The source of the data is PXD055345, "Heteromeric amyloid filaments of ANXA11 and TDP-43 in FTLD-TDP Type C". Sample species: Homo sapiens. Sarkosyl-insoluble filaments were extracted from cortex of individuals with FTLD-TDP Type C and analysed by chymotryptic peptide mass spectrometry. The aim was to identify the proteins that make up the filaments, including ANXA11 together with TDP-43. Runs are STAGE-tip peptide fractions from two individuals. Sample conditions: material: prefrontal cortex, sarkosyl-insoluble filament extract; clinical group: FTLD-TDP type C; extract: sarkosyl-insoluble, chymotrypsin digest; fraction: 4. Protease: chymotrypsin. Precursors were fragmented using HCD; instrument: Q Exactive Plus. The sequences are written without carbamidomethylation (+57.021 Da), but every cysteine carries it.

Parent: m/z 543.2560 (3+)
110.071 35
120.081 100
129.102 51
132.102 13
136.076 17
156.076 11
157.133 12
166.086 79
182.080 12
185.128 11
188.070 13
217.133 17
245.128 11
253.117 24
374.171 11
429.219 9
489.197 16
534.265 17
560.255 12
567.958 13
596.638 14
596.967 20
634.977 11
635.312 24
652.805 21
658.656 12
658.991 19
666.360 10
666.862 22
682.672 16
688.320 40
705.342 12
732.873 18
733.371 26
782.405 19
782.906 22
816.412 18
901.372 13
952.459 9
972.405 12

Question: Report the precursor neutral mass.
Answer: Neutral mass: 1626.746 Da; formula: (m/z − 1.00728) × 3.

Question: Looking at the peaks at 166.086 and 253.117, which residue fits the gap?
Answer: The residue mass of serine (S) is 87.032, which matches the gap of 87.031.

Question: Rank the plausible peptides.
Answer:
1) SRGQMQKPFEDASF - 99%

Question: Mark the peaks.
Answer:
| m/z | ion |
|---|---|
| 120.081 | F immonium |
| 166.086 | y1 |
| 253.117 | y2 |
| 374.171 | int(PFE) |
| 429.219 | b4 |
| 489.197 | int(PFED) |
| 560.255 | b5 |
| 652.805 | b11²⁺ |
| 688.320 | b6 |
| 816.412 | b7 |